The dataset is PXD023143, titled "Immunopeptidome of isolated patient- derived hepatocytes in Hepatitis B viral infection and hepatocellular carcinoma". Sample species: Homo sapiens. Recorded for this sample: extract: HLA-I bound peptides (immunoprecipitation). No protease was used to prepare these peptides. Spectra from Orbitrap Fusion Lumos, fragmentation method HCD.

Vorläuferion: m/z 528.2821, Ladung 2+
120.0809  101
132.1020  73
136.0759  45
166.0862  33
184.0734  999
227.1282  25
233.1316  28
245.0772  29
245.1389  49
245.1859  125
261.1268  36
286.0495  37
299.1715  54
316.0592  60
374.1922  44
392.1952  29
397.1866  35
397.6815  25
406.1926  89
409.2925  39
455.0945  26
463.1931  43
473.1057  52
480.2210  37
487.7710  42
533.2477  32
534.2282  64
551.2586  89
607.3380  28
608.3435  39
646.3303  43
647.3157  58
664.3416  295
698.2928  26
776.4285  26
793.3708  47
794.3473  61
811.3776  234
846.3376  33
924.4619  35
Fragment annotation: y1 +L 132.1020, y2 +L 245.1859, b4 480.2210, b5 +A 551.2586, b6 +L 664.3416, b7 +M[+15.9949] 811.3776, b7²⁺ 406.1926, b8 +L 924.4619, b4-NH3 463.1931, b5-H2O 533.2477, b5-NH3 534.2282, b6-H2O 646.3303, b6-NH3 647.3157, b7-H2O 793.3708, b7-NH3 794.3473, b7-H2O²⁺ 397.1866, b7-NH3²⁺ 397.6815, internal LM[+15.9949]-CO 233.1316, internal LM[+15.9949] 261.1268
Proposed sequence: QHDVALM[+15.9949]LL - very strong
Modified residues: oxidation on M7
Formula: C46H78N12O14S
Calculated monoisotopic mass: 1054.5481 Da
Mass error: +1.4 ppm
Intensity explained: 44%
Bonds covered: 5 of 8
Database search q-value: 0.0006
Species: Homo sapiens
Observed mass: 1054.550 Da
Order not shown by the fragments: Q1-V4